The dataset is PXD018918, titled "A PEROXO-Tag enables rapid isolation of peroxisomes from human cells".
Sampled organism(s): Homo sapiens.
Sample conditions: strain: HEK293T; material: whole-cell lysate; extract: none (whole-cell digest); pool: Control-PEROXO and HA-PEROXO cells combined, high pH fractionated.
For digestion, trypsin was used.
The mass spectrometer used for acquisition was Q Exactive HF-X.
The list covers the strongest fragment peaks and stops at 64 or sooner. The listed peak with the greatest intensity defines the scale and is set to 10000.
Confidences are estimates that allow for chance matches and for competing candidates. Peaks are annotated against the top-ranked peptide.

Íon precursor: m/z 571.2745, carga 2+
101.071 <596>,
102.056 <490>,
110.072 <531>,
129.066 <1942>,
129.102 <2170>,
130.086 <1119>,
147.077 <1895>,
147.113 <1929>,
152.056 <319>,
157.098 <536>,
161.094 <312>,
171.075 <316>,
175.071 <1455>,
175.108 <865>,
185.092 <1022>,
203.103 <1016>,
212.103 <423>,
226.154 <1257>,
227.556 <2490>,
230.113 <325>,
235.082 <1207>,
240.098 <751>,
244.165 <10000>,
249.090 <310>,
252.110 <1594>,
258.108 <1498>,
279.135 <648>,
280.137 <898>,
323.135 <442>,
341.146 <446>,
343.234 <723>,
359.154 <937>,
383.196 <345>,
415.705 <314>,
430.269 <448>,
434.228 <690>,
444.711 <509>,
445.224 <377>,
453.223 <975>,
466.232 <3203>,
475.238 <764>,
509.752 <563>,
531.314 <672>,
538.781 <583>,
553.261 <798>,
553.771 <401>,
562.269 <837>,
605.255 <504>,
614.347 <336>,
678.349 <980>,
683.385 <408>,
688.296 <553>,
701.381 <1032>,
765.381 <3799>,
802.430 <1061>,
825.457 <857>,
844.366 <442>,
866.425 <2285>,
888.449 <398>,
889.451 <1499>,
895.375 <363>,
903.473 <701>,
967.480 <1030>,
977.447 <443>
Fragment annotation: y1 (147.113), y2 (244.165), y3 (343.234), y4 (430.269), y5 (531.314), y6 (678.349), y7 (765.381), y7^2+ (383.196), y8 (866.425), y9 (967.480), b2 (175.071), y1-18 (129.102), y1-17 (130.086), y2-18 (226.154), y6-64 (614.347), y7-64 (701.381), y8-64 (802.430), y9-64 (903.473), y9-18^2+ (475.238), b3-18 (258.108), b4-18 (359.154), a2 (147.077), prec-18^2+ (562.269), internal TT-28 (175.108), internal TT-18 (185.092), internal TT (203.103), internal M(+15.99)T (249.090)
Proposed peptide: SSTTSM(+15.99)TSVPK, probability 99%
Modified residues: oxidation on M6
Chemical formula: C45H80N12O20S
Calculated monoisotopic mass: 1140.5333 Da
Mass error: +1.0 ppm
Bond coverage: 9 of 10
Stretches of unproven order: none